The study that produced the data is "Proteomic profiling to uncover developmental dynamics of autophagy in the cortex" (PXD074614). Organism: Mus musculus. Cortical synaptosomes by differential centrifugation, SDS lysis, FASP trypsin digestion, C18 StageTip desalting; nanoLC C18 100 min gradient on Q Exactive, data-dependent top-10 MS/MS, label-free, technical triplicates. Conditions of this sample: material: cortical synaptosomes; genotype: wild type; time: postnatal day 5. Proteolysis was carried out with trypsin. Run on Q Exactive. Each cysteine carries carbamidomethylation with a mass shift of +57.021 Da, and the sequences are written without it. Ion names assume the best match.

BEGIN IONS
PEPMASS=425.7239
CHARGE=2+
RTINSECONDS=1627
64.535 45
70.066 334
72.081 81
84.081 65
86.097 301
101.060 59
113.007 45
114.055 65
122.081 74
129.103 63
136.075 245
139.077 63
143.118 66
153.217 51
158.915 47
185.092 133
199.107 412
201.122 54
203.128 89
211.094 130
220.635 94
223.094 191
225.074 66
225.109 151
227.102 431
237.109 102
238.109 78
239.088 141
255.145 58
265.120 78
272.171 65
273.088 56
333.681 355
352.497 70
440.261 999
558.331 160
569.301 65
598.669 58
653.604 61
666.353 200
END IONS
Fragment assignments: 272.171 is y2 +PR; 440.261 is y4 +PA; 220.635 is y4²⁺; 569.301 is y5 +E; 666.353 is y6 +P; 333.681 is y6²⁺; 114.055 is b1 +(+42.01)-A; 185.092 is b2 +A; 255.145 is y2-NH3; 199.107 is PE-CO internal; 227.102 is PE internal; 70.066 is imm P
ID: (+42.01)-AAPEPAPR
Match probability: 99%
Modified residues: acetylation on the N-terminus
Explained intensity: 54%
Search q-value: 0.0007
Source protein: Nuclear receptor-binding protein 2 (Nrbp2, Q91V36)
Position in protein: 2-9
Taxon: Mus musculus
Precursor neutral mass: 849.433 Da
Order not shown by the fragments: P5-A6, P7-R8